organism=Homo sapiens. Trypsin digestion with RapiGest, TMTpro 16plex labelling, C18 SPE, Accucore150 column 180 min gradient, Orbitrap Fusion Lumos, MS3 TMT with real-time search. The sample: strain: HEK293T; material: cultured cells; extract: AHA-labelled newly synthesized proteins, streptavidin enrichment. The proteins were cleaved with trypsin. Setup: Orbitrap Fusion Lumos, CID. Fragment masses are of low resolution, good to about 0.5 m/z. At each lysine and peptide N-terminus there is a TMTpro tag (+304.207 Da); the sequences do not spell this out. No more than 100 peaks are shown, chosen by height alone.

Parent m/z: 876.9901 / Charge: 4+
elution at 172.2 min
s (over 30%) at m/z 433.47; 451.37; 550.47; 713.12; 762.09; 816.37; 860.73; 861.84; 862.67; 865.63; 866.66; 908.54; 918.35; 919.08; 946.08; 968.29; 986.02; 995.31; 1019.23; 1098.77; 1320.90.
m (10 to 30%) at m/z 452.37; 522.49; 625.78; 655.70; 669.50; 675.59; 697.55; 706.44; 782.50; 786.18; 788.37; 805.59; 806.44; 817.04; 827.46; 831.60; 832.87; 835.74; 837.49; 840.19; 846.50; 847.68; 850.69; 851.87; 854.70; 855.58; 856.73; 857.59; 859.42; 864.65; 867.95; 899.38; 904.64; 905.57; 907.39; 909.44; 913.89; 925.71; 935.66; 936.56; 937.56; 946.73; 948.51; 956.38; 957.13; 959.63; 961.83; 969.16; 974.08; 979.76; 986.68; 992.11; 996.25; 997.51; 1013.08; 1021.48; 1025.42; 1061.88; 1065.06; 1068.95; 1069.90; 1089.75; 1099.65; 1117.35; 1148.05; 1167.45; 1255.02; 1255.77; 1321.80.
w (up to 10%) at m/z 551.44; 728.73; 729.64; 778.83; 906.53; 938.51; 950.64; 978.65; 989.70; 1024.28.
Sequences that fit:
1. QNYSGALETVNQIIVNFPSFLPAFVK (prob. 0.99)
Modifications: only the fixed ones
Chemical formula: C152[13C]14H256N34[15N]4O44
Calculated monoisotopic mass: 3503.9314 Da
Bonds covered: 9 of 25
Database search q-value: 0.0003
Precursor neutral mass: 3503.931 Da
Order not fixed by the main ion series: Q1-I13, N16-F17, P18-F20, P22-A23
Fragment assignments: 451.37 y1; 452.37 y1 isotope; 550.47 y2; 551.44 y2 isotope; 697.55 y3; 861.84 b13^2; 865.63 y5; 866.66 y5 isotope; 918.35 b14^2; 968.29 b15^2; 978.65 y6; 1098.77 b17^2; 1320.90 b21^2